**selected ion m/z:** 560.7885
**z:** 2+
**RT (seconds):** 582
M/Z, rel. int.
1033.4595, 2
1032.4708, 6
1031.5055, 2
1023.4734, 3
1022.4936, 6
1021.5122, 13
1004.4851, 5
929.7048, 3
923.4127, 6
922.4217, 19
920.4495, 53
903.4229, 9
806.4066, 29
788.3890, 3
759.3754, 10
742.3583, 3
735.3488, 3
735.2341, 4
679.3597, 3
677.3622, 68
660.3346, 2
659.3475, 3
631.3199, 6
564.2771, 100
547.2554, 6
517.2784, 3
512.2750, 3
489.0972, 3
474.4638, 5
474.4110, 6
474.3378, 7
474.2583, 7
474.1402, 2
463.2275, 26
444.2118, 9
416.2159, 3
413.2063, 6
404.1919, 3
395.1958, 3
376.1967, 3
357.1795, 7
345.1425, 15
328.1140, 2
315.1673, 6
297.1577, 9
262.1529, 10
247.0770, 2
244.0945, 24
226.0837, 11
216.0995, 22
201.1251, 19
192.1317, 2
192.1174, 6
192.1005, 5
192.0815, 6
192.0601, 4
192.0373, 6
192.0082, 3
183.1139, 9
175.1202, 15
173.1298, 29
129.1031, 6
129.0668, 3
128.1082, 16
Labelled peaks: 175.1202 (y1); 262.1529 (y2); 376.1967 (y3); 463.2275 (y4); 564.2771 (y5); 677.3622 (y6); 806.4066 (y7); 920.4495 (y8); 201.1251 (b2); 315.1673 (b3); 444.2118 (b4); 547.2554 (y5-NH3); 659.3475 (y6-H2O); 660.3346 (y6-NH3); 788.3890 (y7-H2O); 395.1958 (y7-NH3++); 903.4229 (y8-NH3); 183.1139 (b2-H2O); 297.1577 (b3-H2O); 173.1298 (a2); 416.2159 (a4); 216.0995 (internal TN); 226.0837 (internal NE-H2O); 244.0945 (internal NE); 345.1425 (internal TNE); 357.1795 (internal NEI)
Peptide candidates:
  VTNEITSNSR, 99%
Theoretical neutral mass: 1119.5520 Da | Mass error: +9.3 ppm | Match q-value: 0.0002 | Protein: DNA repair endonuclease XPF (ERCC4, Q92889) | Residues: 88-97 | Residues whose order the peaks leave open: V1-T2

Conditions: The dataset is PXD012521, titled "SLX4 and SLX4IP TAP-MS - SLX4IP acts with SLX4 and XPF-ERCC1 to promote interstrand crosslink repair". The sample is from Homo sapiens. Tandem affinity purification–mass spectrometry was used to identify interaction partners of SLX4IP and SLX4 in interstrand crosslink repair. HEK293T cells stably expressed SFB-tagged SLX4IP (C-terminal tag) or SLX4 (N- or C-terminal tag), either untreated or treated with mitomycin C; one purification per condition. Recorded for this sample: strain: HEK293T; material: cells; treatment: mitomycin C; dose: 100 ng/ml; time: 24 h; extract: tandem affinity purification (streptavidin and S-protein beads). Proteins were proteolysed with trypsin. The instrument in this experiment was Q Exactive; ions were fragmented by HCD.